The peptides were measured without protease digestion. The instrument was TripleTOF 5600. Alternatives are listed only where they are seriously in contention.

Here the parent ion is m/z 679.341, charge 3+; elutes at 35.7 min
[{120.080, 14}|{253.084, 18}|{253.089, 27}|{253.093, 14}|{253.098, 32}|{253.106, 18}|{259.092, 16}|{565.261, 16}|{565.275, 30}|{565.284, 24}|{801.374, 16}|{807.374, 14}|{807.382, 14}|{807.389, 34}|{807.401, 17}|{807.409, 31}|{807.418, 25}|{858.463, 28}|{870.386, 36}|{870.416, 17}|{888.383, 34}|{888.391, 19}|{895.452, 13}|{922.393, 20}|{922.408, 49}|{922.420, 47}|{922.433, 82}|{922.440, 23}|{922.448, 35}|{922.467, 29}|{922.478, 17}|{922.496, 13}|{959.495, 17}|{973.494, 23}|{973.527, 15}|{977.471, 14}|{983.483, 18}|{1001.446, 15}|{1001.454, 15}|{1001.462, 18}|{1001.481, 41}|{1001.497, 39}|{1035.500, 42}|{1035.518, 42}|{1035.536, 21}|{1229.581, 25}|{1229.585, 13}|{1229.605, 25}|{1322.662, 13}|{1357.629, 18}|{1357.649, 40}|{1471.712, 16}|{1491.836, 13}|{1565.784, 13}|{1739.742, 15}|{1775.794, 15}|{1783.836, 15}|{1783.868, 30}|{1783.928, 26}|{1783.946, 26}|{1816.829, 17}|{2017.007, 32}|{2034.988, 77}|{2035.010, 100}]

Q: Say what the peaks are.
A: y4 565.275, y6 807.401, y7 922.433, y8 1035.518, y11 1322.662, y15 1783.868, b2 253.093, b7 801.374, b8 888.391, b9 1001.481, b11 1229.585, b13 1471.712, b8-H2O 870.386, b9-H2O 983.483, a9 973.494, F immonium 120.080

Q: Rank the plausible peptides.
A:
1) DHFSRASSIIDELFQDR, probability 0.98

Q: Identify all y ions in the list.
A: y4, y6, y7, y8, y11 and y15.

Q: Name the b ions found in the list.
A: b2, b7, b8, b9, b11 and b13.

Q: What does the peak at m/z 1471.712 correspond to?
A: That's b13 at m/z 1471.712, in other words the first 13 residues (DHFSRASSIIDEL), charge 1+.

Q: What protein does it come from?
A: Clusterin (CLU, P10909), residues 178 to 194.